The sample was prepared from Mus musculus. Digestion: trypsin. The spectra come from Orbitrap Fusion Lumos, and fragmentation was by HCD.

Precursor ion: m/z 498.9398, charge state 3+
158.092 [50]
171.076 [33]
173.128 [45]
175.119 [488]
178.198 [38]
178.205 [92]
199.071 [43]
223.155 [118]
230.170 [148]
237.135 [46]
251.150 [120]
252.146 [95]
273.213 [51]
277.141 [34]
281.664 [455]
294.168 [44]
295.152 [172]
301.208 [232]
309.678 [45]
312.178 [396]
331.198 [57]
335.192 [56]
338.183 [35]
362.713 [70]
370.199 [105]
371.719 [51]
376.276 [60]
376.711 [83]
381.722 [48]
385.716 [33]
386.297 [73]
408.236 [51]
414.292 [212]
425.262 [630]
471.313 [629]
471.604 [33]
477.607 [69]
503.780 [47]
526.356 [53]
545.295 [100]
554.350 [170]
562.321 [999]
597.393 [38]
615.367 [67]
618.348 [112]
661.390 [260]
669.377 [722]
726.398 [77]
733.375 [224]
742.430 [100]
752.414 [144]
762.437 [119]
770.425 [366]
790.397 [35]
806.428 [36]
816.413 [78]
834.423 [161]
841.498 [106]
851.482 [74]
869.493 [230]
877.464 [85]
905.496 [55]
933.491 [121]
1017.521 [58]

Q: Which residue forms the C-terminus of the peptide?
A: Residue: arginine (R).

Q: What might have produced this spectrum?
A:
1. (+229.16)-ALGM(+15.99)DTVHIHR	99%

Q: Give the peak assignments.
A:
y(1) 175.119
y(2) 312.178
y(3) 425.262
y(4) 562.321
y(4)++ 281.664
y(5) 661.390
y(5)++ 331.198
y(6) 762.437
y(6)++ 381.722
y(7) 877.464
b(1) 301.208
b(2) 414.292
b(3) 471.313
b(4) 618.348
b(5) 733.375
b(6) 834.423
b(7) 933.491
y(1)-NH3 158.092
y(2)-H2O 294.168
y(2)-NH3 295.152
y(3)-NH3 408.236
y(4)-NH3 545.295
y(9)-CH4SO 1017.521
b(4)-CH4SO 554.350
b(5)-CH4SO 669.377
b(6)-CH4SO 770.425
b(6)-H2O 816.413
b(7)-CH4SO 869.493
a(1) 273.213
a(2) 386.297
a(6) 806.428
a(7) 905.496
precursor-CH4SO+++ 477.607
HI-CO internal 223.155
VH internal 237.135
HI internal 251.150
TVH internal 338.183
whole tag 230.170

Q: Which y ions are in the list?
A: y1, y2, y3, y4, y5, y6 and y7.

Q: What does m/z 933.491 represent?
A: The peak at m/z 933.491 is assigned to b(7), which represents the first 7 residues (ALGMDTV), charge 1+.

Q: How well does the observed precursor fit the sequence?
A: Referenced to the computed m/z of 498.9398, the error is 0.0 ppm.

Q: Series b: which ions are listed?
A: b1, b2, b3, b4, b5, b6 and b7.